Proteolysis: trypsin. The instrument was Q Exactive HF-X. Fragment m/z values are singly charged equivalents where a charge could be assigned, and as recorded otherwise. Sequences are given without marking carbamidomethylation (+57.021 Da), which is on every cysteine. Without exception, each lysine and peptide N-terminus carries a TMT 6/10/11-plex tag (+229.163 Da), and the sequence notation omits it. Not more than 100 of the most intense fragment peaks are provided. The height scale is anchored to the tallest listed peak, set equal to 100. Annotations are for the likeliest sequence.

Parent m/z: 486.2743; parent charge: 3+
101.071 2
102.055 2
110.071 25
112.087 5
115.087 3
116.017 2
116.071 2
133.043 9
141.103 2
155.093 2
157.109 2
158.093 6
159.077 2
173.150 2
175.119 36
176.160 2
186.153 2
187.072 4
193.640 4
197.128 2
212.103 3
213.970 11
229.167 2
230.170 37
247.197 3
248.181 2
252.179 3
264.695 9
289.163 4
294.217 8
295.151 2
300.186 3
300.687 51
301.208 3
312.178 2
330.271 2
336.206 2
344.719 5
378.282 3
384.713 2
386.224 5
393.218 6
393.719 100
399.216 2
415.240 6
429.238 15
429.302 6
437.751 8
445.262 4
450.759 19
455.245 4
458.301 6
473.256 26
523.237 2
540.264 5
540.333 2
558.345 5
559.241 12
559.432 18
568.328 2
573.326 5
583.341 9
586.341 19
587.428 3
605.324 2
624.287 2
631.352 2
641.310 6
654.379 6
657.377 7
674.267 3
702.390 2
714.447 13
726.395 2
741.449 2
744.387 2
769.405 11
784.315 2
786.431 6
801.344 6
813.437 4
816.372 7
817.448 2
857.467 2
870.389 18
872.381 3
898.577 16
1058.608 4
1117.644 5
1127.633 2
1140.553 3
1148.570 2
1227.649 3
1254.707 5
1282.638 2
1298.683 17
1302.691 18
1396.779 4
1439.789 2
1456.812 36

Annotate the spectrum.
175.119,y1
312.178,y2
559.241,y4
674.267,y5
870.389,y7
587.428,b1
294.217,b1^2
898.577,b4
1058.608,b5
573.326,b6^2
157.109,y1-18
158.093,y1-17
295.151,y2-17
1127.633,b6-18
559.432,a1
1456.812,prec
110.071,immonium H
112.087,immonium R-17
133.043,immonium C(cam)
230.170,tag ion

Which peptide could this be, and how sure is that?
KPVDCSHR (confident)

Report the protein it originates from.
Alpha-2-macroglobulin-like protein 1 (A2ML1, A8K2U0), residues 690 to 697.

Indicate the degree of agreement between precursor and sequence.
Taking 486.2747 as the calculated m/z, the error equals -0.8 ppm.